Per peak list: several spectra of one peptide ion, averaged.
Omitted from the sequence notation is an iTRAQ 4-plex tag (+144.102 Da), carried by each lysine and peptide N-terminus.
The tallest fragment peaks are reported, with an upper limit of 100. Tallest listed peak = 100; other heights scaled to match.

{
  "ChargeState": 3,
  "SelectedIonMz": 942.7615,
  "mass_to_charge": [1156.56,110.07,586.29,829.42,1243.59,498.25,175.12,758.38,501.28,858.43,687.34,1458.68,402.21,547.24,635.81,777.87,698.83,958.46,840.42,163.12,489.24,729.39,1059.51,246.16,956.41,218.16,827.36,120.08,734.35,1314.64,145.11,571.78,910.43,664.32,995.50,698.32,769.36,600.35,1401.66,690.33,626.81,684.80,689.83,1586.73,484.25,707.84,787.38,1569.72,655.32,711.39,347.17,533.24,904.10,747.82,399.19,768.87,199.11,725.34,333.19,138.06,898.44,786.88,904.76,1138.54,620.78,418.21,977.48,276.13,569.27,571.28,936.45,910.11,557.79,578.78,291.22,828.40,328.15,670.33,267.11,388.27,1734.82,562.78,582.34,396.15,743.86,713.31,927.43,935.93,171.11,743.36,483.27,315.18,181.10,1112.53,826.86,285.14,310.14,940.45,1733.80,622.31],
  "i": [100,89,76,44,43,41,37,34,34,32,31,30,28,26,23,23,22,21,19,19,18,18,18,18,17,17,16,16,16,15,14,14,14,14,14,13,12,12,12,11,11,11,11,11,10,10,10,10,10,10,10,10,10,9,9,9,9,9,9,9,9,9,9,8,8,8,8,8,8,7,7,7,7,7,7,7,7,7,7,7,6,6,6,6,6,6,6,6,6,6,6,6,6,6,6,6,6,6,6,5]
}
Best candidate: TSS[+79.9663]VVEEHFQGSASPTEAATPAAGDR - 90%; or TS[+79.9663]SVVEEHFQGSASPTEAATPAAGDR - 5%
Modifications: phosphorylation on S3 | Monoisotopic mass: 2825.2627 Da | Backbone bonds with an ion: 22 of 25
Matched peaks for the leading candidate:
m/z 110.07: H immonium
m/z 120.08: F immonium
m/z 145.11: tag ion
m/z 171.11: internal PT-CO
m/z 175.12: y1
m/z 181.10: internal PT-H2O
m/z 199.11: internal PT
m/z 218.16: a1
m/z 246.16: b1
m/z 267.11: internal EH
m/z 276.13: internal FQ
m/z 285.14: y6-NH3 2+
m/z 310.14: internal PTE-H2O
m/z 315.18: b2-H2O
m/z 328.15: internal PTE
m/z 333.19: b2
m/z 347.17: y3
m/z 396.15: internal EEH
m/z 399.19: internal PTEA
m/z 402.21: b3-H3PO4
m/z 418.21: y4
m/z 489.24: y5
m/z 498.25: b8-H3PO4 2+
m/z 501.28: b4-H3PO4
m/z 547.24: b8 2+
m/z 569.27: y6-NH3
m/z 571.28: internal PTEAAT
m/z 571.78: b9-H3PO4 2+
m/z 578.78: y12 2+
m/z 586.29: y6
m/z 600.35: b5-H3PO4
m/z 620.78: b9 2+
m/z 635.81: b10-H3PO4 2+
m/z 664.32: b11-H3PO4 2+
m/z 670.33: a5
m/z 684.80: b10 2+
m/z 687.34: y7
m/z 698.32: b5
m/z 707.84: b12-H3PO4 2+
m/z 713.31: b11 2+
m/z 729.39: b6-H3PO4
m/z 743.36: b13-H3PO4 2+
m/z 743.86: b13-H3PO4 2+ M+1
m/z 747.82: b12-H2O 2+
m/z 758.38: y8
m/z 786.88: b14-H3PO4 2+
m/z 787.38: b14-H3PO4 2+ M+1
m/z 826.86: b14-H2O 2+
m/z 827.36: b6
m/z 829.42: y9
m/z 858.43: b7-H3PO4
m/z 910.11: parent-H3PO4 3+
m/z 910.43: parent-H3PO4 3+ M+1
m/z 927.43: y19-NH3 2+
m/z 935.93: y19 2+
m/z 940.45: y10-H2O
m/z 956.41: b7
m/z 958.46: y10
m/z 995.50: b8-H3PO4
m/z 1059.51: y11
m/z 1138.54: y12-H2O
m/z 1156.56: y12
m/z 1243.59: y13
m/z 1314.64: y14
m/z 1401.66: y15
m/z 1458.68: y16
m/z 1569.72: y17-NH3
m/z 1586.73: y17
m/z 1733.80: y18
m/z 1734.82: y18 M+1

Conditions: The sample comes from Mus musculus. Fragment ions were generated by HCD.